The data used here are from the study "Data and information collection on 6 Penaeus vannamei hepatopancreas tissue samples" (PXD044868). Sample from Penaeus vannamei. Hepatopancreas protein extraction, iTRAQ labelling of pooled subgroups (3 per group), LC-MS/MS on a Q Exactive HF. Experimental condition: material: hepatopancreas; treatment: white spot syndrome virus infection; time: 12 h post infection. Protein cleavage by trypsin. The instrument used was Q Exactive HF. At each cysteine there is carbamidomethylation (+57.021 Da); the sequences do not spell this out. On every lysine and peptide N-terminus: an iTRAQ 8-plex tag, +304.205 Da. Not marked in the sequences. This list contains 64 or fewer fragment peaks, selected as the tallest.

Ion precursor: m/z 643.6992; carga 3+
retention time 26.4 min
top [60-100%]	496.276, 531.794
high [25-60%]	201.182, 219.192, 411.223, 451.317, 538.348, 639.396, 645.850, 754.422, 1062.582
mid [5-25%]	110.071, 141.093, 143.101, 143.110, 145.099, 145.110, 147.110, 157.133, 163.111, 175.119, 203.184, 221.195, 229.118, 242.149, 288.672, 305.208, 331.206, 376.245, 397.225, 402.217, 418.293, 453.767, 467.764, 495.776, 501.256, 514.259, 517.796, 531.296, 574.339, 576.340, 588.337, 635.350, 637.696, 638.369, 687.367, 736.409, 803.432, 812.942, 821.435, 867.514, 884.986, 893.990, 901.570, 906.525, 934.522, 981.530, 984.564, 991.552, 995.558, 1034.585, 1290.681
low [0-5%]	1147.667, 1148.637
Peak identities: ID internal at 229.118 | IGA internal at 242.149 | b2++ at 288.672 | b5-H2O++ at 402.217 | b5++ at 411.223 | y1 at 451.317 | b6++ at 467.764 | b7++ at 496.276 | b8++ at 531.794 | y2 at 538.348 | b2 at 576.340 | b9++ at 588.337 | parent-H2O+++ at 637.696 | y3 at 639.396 | b10++ at 645.850 | b11-H2O++ at 687.367 | y4-H2O at 736.409 | y4 at 754.422 | b5-H2O at 803.432 | b5 at 821.435 | y5 at 867.514 | a6 at 906.525 | b6 at 934.522 | b7 at 991.552 | y7 at 995.558 | a8 at 1034.585 | b8 at 1062.582 | b10 at 1290.681
Match: RDGTSIGAIDTSK
Posterior probability: 0.99
Formula: C67[13C]14H141N23[15N]2O28; Bond coverage: 9 of 12; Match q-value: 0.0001; Measured neutral mass: 1928.076 Da; Termini: one end was not made by the enzyme; Residues whose order the peaks leave open: R1-D2, G3-S5